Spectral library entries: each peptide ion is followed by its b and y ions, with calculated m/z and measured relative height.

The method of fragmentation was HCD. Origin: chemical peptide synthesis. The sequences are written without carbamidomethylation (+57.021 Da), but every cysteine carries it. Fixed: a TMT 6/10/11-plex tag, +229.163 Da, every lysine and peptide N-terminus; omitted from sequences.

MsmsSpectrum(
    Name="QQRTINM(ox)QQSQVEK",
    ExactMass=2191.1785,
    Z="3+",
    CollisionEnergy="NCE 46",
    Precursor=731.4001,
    productMz=np.array([376.276, 505.318, 358.229, 486.287, 604.387, 485.785, 819.477, 732.445, 321.698, 970.563, 372.222, 642.388, 947.536, 428.764, 856.520]),
    int=np.array([100, 87, 73, 56, 45, 27, 22, 18, 15, 15, 14, 14, 8, 7, 7]),
    label=["y1", "y2", "b1", "b2", "y3", "b6^2", "y5", "y4", "b3^2", "b6", "b4^2", "b3", "y6", "b5^2", "b5"]
)

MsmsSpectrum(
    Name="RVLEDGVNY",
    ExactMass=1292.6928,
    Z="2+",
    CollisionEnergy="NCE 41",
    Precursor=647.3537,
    productMz=np.array([421.750, 842.493, 450.261, 899.515, 386.271, 364.237, 182.081, 727.466, 499.795, 556.817, 296.124, 598.424, 998.583, 485.340, 1112.626]),
    int=np.array([100, 56, 49, 48, 23, 16, 15, 14, 8, 6, 5, 5, 5, 4, 2]),
    label=["b5^2", "b5", "b6^2", "b6", "b1", "b4^2", "y1", "b4", "b7^2", "b8^2", "y2", "b3", "b7", "b2", "b8"]
)

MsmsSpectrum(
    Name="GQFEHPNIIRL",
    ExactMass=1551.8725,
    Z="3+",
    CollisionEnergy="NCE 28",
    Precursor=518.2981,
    productMz=np.array([414.714, 363.237, 725.467, 691.361, 828.420, 431.767, 628.414, 562.319, 514.371, 576.804, 520.262, 401.287, 862.526, 288.203, 463.240, 633.346, 496.288, 633.851, 132.102]),
    int=np.array([100, 93, 75, 56, 25, 19, 15, 13, 10, 9, 8, 7, 4, 3, 3, 3, 2, 2, 1]),
    label=["b5^2", "y6^2", "y6", "b4", "b5", "y7^2", "y5", "b3", "y4", "b8^2", "b7^2", "y3", "y7", "y2", "b6^2", "b9^2", "y8^2", "y10^2", "y1"]
)

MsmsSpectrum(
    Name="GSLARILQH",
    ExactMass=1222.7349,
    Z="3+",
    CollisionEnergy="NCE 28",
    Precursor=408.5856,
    productMz=np.array([534.840, 156.077, 470.811, 357.727, 414.269, 487.308, 374.224, 397.219, 510.303, 558.345, 940.614]),
    int=np.array([100, 41, 22, 9, 6, 6, 2, 2, 2, 2, 2]),
    label=["b8^2", "y1", "b7^2", "b5^2", "b6^2", "b3", "b2", "y3", "y4", "b4", "b7"]
)

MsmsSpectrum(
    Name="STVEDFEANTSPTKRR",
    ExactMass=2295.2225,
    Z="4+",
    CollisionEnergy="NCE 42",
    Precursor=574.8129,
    productMz=np.array([761.388, 418.250, 517.318, 175.119, 630.373, 646.361, 594.854, 694.894, 317.202, 537.833, 443.793, 908.456, 487.309, 768.428, 420.584, 1037.499, 825.942, 890.463, 296.198, 325.208, 396.905, 463.598, 512.621, 358.891]),
    int=np.array([100, 57, 54, 37, 35, 28, 18, 16, 13, 11, 10, 10, 9, 6, 5, 4, 3, 3, 2, 2, 2, 2, 2, 1]),
    label=["b5", "b2", "b3", "y1", "y9^2", "b4", "y8^2", "y10^2", "b1", "y7^2", "y5^2", "b6", "y6^2", "y11^2", "y9^3", "b7", "y12^2", "y13^2", "y5^3", "y6^3", "y8^3", "y10^3", "y11^3", "y7^3"]
)